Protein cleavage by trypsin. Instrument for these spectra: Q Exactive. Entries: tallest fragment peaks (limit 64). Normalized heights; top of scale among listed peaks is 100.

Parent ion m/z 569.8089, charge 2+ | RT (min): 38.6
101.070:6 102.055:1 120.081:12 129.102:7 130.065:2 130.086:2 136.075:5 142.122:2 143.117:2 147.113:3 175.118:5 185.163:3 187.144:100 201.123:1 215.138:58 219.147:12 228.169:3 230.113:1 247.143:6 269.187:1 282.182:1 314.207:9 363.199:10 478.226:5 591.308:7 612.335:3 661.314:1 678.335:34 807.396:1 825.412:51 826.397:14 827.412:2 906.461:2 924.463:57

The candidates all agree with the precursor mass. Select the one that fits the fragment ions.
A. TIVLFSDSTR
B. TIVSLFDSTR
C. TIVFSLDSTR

Chosen: C (TIVFSLDSTR).

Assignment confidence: 0.99
Assigned peaks:
* 120.081 = F immonium
* 175.118 = y1
* 187.144 = a2
* 201.123 = int(SL)
* 215.138 = b2
* 219.147 = int(VF-CO)
* 247.143 = int(VF)
* 314.207 = b3
* 363.199 = y3
* 478.226 = y4
* 591.308 = y5
* 661.314 = y6-NH3
* 678.335 = y6
* 807.396 = y7-H2O
* 825.412 = y7
* 906.461 = y8-H2O
* 924.463 = y8